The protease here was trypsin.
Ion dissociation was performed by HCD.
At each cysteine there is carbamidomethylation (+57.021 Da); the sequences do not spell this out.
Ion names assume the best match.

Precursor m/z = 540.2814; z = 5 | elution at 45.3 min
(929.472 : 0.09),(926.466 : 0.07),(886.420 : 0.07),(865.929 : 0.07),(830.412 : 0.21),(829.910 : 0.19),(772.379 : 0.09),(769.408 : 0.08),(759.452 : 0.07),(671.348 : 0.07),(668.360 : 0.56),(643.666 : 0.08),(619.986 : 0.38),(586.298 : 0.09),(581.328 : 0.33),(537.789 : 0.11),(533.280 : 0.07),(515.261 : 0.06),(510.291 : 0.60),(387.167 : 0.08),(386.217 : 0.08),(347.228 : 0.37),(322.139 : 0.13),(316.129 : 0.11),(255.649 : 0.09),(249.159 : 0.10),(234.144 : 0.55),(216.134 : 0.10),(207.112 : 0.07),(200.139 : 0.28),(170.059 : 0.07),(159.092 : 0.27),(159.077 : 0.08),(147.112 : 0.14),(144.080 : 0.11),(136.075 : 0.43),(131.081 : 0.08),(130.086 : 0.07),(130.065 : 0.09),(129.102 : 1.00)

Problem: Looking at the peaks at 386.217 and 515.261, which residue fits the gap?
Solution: The two peaks differ by 129.044; this matches glutamate (E), residue mass 129.043.

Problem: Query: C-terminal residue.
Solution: Lysine (K).

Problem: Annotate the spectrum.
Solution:
129.102 y_1-H2O
510.291 y_4
668.360 y_6
234.144 y_2
136.075 imm(Y)
619.986 b_16+++
347.228 y_3
581.328 y_5
200.139 b_2
159.092 imm(W)
147.112 y_1
322.139 int(SAY)
316.129 int(WE)
216.134 y_2-H2O
586.298 b_5
255.649 y_4++
929.472 b_16++
772.379 b_6
769.408 y_7
131.081 int(SA-CO)
159.077 int(SA)
387.167 int(WEA)
386.217 b_3
643.666 b_17+++
130.086 y_1-NH3
886.420 b_7
515.261 b_4

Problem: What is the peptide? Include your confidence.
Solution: AKWEAWNLKKGLSTEDATSAYISK
Confidence: 99%
Other candidates: none

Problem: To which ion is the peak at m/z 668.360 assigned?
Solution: The m/z 668.360 peak is y_6, meaning the last 6 residues (SAYISK), charge 1+.

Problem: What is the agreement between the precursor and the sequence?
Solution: From the calculated m/z, 540.2835, an error of -3.8 ppm follows.